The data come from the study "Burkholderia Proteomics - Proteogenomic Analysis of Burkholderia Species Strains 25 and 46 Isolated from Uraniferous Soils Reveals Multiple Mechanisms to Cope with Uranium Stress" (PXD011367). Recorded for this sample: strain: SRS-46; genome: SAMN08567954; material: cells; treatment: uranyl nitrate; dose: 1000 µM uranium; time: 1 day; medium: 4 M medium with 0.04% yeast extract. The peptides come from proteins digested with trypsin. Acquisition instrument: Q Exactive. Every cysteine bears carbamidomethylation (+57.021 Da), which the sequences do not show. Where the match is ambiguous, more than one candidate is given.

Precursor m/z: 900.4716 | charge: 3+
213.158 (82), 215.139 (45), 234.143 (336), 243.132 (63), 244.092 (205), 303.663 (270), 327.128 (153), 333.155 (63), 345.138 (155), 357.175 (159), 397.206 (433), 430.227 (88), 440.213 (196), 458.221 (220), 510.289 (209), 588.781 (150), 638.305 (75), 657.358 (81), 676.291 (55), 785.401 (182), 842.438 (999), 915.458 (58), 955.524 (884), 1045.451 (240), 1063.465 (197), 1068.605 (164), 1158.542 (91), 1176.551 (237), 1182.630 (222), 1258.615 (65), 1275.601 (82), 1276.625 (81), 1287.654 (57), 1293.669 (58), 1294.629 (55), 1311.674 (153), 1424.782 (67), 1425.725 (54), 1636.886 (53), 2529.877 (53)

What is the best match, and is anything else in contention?
AGDTIAM(ox)TQSAIVLENLIGQFLYSK
ID confidence: 99%
Runners-up: -

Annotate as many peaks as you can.
842.438 y(7), 955.524 y(8), 397.206 y(3), 234.143 y(2), 1045.451 b(11)-H2O, 1176.551 b(12), 1182.630 y(10), 458.221 b(5), 510.289 y(4), 244.092 b(3), 1063.465 b(11), 440.213 b(5)-H2O, 1068.605 y(9), 357.175 internal LEN, 345.138 b(4), 1311.674 y(11), 327.128 b(4)-H2O, 1158.542 b(12)-H2O, 430.227 a(5), 213.158 internal IV, 1275.601 b(13), 657.358 y(5), 1424.782 y(12), 243.132 internal LE, 333.155 internal GQF, 1293.669 y(11)-H2O, 676.291 b(7), 215.139 internal TI

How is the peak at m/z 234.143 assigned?
That peak, m/z 234.143, is y(2): the last 2 residues (SK), charge 1+.

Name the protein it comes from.
Outer membrane lipid asymmetry maintenance protein MlaD (WI38_27740, A0A102IE68, Burkholderia ubonensis), residues 126 to 150 (other genes whose proteins hold it: 8).